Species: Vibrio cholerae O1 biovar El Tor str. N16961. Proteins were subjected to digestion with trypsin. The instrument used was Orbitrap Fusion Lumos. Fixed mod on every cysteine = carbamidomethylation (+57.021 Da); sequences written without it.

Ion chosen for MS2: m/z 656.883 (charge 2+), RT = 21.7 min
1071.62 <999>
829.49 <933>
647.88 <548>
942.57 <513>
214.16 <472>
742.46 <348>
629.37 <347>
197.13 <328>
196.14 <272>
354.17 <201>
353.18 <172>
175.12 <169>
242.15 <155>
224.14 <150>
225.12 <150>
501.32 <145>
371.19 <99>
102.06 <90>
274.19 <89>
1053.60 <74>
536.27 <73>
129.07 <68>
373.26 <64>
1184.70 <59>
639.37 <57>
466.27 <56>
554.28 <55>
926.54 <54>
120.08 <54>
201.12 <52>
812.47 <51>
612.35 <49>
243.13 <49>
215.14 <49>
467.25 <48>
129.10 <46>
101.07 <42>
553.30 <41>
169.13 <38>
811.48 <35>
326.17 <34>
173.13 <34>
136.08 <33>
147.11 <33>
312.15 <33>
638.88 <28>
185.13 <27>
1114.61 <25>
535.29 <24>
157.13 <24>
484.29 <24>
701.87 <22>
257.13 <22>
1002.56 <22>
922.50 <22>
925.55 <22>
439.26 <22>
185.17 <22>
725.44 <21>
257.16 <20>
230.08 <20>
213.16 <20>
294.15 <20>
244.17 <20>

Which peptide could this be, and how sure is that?
QIELSLQQVVR
How sure: very high, 99%

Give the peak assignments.
y9 (1071.62), y7 (829.49), parent-H2O^2+ (647.88), y8 (942.57), a2 (214.16), y6 (742.46), y5 (629.37), b3-NH3 (354.17), b3-H2O (353.18), y1 (175.12), b2 (242.15), b2-H2O (224.14), b2-NH3 (225.12), y4 (501.32), b3 (371.19), immonium E (102.06), y2 (274.19), y9-H2O (1053.60), y3 (373.26), y10 (1184.70), b4-H2O (466.27), b5-NH3 (554.28), internal-LS (201.12), y7-NH3 (812.47), y5-NH3 (612.35), internal-IE (243.13), internal-IE-CO (215.14), b4-NH3 (467.25), a1 (101.07), b5-H2O (553.30), y7-H2O (811.48), internal-LS-CO (173.13), y4-NH3 (484.29), internal-QQ (257.13), b8-H2O (922.50), y8-NH3 (925.55), y6-NH3 (725.44), y2-NH3 (257.16)

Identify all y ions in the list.
y1, y2, y3, y4, y5, y6, y7, y8, y9 and y10.

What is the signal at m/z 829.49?
It is y7 at m/z 829.49: the last 7 residues (SLQQVVR), charge 1+.